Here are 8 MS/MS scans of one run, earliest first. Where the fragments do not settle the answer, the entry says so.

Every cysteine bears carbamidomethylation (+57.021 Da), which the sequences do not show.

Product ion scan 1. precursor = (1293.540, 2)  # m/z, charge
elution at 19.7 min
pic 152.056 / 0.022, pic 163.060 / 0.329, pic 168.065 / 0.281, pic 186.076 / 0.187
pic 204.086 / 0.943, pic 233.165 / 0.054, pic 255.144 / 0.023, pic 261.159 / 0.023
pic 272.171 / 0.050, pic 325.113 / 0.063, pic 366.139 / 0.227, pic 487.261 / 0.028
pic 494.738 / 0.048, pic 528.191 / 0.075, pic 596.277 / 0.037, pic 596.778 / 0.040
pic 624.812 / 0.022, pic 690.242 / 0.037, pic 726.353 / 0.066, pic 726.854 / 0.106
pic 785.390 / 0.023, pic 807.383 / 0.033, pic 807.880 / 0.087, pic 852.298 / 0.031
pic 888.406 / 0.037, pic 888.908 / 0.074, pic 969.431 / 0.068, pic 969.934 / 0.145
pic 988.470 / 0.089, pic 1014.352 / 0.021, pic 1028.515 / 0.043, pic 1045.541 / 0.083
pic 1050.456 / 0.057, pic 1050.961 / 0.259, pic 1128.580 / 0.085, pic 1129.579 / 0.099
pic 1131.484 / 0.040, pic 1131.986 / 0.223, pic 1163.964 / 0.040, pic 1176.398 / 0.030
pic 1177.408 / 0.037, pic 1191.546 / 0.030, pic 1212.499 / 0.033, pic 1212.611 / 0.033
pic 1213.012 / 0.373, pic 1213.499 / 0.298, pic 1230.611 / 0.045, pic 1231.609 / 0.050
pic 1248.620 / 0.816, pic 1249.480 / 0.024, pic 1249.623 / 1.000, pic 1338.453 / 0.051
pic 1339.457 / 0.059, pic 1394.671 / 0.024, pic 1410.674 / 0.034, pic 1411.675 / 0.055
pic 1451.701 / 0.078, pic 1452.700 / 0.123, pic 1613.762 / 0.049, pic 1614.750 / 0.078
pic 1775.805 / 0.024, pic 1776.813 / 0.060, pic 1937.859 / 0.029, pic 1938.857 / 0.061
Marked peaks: 168.065 (HexNAc-2H2O oxonium) | 186.076 (HexNAc-H2O oxonium) | 204.086 (HexNAc oxonium) | 233.165 (a2) | 255.144 (y2-NH3) | 261.159 (b2) | 272.171 (y2) | 366.139 (HexHexNAc oxonium) | 487.261 (y5) | 528.191 (Hex2HexNAc oxonium) | 624.812 (Y1(2+)) | 726.353 (Y2(2+)) | 726.854 (Y2(2+) iso1) | 785.390 (y8) | 807.383 (Y3(2+)) | 888.406 (Y4(2+)) | 888.908 (Y4(2+) iso1) | 969.431 (Y5(2+)) | 969.934 (Y5(2+) iso1) | 1045.541 (Y0) | 1248.620 (Y1) | 1249.623 (Y1 iso1) | 1451.701 (Y2) | 1452.700 (Y2 iso1) | 1613.762 (Y3) | 1775.805 (Y4) | 1937.859 (Y5) | 1938.857 (Y5 iso1)
Potential peptides:
* FLPSNGSAPR plus an N-glycan near 1541 Da; its composition is open (probable)

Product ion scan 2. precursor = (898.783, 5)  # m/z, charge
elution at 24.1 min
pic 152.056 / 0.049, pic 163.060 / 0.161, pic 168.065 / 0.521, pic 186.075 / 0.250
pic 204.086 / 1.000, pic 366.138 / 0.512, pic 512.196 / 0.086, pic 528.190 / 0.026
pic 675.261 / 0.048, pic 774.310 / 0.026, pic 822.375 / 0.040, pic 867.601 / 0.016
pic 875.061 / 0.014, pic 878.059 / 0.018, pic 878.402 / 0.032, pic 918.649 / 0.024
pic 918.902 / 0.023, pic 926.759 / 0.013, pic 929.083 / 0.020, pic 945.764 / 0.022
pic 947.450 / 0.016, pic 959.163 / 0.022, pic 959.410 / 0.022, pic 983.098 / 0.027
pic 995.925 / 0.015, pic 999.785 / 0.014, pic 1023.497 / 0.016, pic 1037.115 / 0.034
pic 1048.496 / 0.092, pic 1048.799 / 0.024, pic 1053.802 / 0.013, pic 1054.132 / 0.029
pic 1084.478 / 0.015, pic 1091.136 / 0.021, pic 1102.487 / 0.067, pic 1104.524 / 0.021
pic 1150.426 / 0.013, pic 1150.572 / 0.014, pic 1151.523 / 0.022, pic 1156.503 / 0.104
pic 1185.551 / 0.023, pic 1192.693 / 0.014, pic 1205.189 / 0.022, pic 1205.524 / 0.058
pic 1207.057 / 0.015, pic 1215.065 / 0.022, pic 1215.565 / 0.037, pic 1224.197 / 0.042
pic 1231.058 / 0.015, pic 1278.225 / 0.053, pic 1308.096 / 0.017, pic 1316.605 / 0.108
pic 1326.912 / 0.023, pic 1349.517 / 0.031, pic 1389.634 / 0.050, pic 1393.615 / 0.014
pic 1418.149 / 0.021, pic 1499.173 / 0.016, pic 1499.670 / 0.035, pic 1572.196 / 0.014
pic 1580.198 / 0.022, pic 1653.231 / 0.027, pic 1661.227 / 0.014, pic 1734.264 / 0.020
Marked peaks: none made
Potential peptides: no confident match

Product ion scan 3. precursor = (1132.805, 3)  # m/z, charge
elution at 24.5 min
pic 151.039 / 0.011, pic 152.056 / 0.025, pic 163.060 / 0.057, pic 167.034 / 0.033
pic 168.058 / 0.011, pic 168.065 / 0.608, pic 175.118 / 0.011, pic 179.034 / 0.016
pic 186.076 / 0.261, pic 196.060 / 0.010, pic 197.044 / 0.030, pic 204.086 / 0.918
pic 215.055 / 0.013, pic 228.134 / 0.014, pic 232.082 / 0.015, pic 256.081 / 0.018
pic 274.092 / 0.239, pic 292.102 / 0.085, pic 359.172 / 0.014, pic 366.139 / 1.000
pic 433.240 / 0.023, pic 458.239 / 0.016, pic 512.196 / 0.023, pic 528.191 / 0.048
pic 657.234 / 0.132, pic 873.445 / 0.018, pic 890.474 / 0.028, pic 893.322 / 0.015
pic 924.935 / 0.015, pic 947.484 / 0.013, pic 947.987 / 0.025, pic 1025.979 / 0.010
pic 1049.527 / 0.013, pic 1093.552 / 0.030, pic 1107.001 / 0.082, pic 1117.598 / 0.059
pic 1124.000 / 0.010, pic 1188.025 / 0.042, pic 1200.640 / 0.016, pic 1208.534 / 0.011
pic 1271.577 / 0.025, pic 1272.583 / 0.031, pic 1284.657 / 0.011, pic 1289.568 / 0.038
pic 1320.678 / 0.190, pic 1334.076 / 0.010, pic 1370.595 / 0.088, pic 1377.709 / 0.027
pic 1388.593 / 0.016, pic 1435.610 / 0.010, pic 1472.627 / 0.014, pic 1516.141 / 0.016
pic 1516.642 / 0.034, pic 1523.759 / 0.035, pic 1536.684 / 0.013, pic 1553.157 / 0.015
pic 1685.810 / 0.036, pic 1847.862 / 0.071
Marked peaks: 168.065 (HexNAc-2H2O oxonium) | 186.076 (HexNAc-H2O oxonium) | 204.086 (HexNAc oxonium) | 228.134 (b2) | 274.092 (NeuAc-H2O oxonium) | 292.102 (NeuAc oxonium) | 359.172 (internal PFN) | 366.139 (HexHexNAc oxonium) | 433.240 (y4) | 458.239 (internal PFNV) | 528.191 (Hex2HexNAc oxonium) | 657.234 (HexHexNAcNeuAc oxonium) | 873.445 (y8-NH3) | 890.474 (y8) | 1117.598 (Y0) | 1320.678 (Y1) | 1523.759 (Y2) | 1685.810 (Y3) | 1847.862 (Y4)
Potential peptides:
* VQPFNVTQGK, glycosylated (about 2279 Da of glycan, composition uncertain) (probable)

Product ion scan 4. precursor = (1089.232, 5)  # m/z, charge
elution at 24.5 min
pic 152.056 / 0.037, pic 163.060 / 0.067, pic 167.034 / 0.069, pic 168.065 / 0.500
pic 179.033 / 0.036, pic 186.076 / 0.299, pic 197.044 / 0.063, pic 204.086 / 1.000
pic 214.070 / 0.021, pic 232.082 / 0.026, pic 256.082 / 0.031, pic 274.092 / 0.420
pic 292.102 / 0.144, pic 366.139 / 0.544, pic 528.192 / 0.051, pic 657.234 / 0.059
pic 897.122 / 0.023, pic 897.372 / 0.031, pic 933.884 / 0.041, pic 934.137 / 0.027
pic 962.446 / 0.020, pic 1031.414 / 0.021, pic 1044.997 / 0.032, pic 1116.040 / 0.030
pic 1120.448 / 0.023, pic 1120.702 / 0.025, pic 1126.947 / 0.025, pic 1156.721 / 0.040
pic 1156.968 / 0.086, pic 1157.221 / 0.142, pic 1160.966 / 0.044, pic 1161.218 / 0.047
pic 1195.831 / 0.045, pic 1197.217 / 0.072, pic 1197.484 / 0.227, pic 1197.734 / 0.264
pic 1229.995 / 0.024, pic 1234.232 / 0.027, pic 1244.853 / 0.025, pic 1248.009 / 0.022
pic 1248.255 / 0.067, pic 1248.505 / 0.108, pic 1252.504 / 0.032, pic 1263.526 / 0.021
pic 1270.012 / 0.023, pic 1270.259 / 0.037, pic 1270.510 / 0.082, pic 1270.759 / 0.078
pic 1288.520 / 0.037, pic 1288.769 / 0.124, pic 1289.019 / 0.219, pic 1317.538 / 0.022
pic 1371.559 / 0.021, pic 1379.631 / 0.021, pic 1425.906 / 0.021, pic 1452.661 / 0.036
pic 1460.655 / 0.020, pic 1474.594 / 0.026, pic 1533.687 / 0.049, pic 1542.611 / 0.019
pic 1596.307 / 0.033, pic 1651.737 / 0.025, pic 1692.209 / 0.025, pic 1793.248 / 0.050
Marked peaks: none made
Potential peptides: unknown

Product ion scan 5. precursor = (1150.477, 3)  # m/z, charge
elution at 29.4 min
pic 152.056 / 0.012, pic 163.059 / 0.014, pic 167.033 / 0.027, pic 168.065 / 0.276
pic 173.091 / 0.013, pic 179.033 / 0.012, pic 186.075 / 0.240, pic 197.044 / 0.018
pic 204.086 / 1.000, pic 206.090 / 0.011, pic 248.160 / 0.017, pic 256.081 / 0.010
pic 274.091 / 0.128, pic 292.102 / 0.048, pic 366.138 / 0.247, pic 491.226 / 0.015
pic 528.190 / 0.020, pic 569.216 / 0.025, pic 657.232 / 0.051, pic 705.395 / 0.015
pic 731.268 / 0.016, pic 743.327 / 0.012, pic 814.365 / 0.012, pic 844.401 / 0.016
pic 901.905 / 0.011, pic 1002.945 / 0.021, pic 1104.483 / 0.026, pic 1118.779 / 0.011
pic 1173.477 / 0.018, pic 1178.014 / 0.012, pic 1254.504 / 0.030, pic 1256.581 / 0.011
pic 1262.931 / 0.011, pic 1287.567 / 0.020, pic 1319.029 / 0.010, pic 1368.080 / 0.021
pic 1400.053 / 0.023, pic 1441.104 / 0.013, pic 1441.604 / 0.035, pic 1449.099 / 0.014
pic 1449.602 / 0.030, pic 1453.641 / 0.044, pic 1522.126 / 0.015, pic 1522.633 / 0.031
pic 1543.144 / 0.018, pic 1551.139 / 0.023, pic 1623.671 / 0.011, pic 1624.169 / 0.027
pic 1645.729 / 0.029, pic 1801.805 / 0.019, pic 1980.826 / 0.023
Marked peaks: 168.065 (HexNAc-2H2O oxonium) | 173.091 (b2) | 186.075 (HexNAc-H2O oxonium) | 204.086 (HexNAc oxonium) | 248.160 (y2) | 366.138 (HexHexNAc oxonium) | 528.190 (Hex2HexNAc oxonium) | 705.395 (y6) | 1002.945 (Y1(2+)) | 1104.483 (Y2(2+)) | 1256.581 (y11) | 1801.805 (Y0)
Potential peptides:
* TAVNCSSDFDACLITK plus an N-glycan near 1648 Da; its composition is open (probable)

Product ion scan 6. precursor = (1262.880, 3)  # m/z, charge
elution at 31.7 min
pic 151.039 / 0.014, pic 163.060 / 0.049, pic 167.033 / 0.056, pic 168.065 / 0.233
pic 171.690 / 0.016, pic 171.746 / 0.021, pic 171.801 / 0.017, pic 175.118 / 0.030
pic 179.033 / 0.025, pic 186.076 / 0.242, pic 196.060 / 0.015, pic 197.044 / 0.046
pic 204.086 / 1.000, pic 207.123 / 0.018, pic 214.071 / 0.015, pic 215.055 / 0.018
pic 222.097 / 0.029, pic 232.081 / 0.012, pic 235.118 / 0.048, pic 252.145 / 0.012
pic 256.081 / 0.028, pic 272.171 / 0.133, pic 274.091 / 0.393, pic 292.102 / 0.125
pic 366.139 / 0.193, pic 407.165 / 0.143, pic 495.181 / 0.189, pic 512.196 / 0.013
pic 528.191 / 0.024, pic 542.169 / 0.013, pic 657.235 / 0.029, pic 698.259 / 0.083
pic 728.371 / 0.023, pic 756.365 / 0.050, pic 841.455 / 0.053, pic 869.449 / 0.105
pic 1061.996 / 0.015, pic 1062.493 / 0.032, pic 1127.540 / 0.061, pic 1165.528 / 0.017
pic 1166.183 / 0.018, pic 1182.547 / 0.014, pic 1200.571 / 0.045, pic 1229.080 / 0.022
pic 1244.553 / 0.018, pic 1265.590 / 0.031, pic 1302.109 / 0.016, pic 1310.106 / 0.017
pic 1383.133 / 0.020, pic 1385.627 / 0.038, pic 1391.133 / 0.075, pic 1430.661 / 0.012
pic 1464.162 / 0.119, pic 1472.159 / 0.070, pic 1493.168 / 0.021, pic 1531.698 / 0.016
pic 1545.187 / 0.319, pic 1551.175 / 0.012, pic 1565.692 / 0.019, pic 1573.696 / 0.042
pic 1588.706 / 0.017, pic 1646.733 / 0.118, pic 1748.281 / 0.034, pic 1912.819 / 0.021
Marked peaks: none made
Potential peptides: unassigned

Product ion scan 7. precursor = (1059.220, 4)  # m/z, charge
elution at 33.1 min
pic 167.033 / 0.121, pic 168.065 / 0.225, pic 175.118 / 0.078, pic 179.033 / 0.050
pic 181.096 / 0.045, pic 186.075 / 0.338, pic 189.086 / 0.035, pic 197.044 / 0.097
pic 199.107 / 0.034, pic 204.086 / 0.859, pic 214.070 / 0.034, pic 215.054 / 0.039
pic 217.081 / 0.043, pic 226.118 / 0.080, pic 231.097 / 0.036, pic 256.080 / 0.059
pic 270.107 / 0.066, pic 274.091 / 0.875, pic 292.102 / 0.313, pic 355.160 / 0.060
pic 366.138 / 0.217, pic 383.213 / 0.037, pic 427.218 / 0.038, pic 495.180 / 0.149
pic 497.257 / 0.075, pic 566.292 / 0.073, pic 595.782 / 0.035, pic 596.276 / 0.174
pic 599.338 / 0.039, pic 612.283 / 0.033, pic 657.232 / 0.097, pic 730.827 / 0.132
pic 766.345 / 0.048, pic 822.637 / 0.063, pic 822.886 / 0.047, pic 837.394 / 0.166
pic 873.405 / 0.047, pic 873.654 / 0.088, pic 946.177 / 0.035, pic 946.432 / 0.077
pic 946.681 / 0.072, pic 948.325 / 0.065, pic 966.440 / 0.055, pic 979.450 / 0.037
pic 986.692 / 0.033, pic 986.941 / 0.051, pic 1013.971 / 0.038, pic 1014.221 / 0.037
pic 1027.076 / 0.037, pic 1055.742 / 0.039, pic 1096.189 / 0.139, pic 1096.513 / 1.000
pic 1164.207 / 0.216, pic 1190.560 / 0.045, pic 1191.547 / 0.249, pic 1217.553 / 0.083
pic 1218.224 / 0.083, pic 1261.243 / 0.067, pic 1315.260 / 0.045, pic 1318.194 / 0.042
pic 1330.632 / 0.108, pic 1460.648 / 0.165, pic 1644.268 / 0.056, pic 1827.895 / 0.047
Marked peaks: none made
Potential peptides: unassigned

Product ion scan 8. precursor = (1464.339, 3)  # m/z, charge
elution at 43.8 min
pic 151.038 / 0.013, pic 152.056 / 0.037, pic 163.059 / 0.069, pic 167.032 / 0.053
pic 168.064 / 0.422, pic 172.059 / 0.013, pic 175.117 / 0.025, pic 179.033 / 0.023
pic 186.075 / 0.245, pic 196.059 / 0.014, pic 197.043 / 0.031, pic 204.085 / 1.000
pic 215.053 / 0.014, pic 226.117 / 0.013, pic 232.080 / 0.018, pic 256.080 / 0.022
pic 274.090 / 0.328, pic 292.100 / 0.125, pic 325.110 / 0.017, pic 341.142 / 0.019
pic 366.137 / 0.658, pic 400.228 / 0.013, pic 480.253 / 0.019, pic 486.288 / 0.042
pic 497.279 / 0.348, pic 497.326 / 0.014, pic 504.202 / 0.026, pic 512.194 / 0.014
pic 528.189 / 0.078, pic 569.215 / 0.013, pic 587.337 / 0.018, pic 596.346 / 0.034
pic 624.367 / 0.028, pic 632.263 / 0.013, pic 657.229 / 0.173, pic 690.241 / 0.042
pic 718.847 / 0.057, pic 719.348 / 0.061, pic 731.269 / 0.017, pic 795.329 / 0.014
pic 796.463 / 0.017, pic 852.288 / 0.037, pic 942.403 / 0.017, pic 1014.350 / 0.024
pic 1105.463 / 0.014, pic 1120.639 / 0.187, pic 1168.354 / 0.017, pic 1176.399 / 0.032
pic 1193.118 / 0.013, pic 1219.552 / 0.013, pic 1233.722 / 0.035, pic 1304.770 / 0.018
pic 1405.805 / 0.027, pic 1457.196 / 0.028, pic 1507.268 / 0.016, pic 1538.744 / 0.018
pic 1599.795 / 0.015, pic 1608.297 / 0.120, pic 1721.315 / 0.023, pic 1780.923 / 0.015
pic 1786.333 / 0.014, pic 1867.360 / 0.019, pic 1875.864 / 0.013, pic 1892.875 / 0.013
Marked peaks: none made
Potential peptides: no confident match

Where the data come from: Proteolysis was carried out with trypsin. MS/MS fragmentation: HCD.